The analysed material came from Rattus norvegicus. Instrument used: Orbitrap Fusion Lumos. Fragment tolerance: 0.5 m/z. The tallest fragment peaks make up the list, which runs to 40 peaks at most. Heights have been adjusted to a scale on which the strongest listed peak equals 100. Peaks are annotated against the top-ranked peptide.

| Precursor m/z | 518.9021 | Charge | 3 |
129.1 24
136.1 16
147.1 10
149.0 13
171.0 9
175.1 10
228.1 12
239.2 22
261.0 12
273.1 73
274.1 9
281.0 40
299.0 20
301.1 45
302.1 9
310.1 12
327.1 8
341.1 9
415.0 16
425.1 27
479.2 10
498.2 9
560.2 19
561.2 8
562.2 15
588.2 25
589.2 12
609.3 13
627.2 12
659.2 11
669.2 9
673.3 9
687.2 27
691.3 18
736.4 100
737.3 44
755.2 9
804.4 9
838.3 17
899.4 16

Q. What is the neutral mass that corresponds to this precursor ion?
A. First m/z − 1.00728, then × 3: 1553.684 Da.

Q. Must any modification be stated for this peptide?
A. Yes (oxidation on M9 and oxidation on M11).

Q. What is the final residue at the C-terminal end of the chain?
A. Lysine (K).

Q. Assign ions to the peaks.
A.
  147.1 y1+ +K
  479.2 y4+ +NM[Oxidation]A
  755.2 y6+ +EM[Oxidation]
  239.2 b2+ +TH
  310.1 b3+ +A
  425.1 b4+ +D
  588.2 b5+ +Y
  687.2 b6+ +V
  669.2 b11++
  129.1 y1-H2O+
  560.2 a5+
  659.2 y11++ or a6+
  136.1 immonium Y
  589.2 b5+ isotope

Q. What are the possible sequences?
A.
1) THADYVLEM[Oxidation]NM[Oxidation]AK [99%]

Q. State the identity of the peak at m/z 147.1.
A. For m/z 147.1, the assignment is y1+: the last residue (K), charge 1+.

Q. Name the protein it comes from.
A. Thimet oligopeptidase (Thop1, P24155), residues 274 to 286.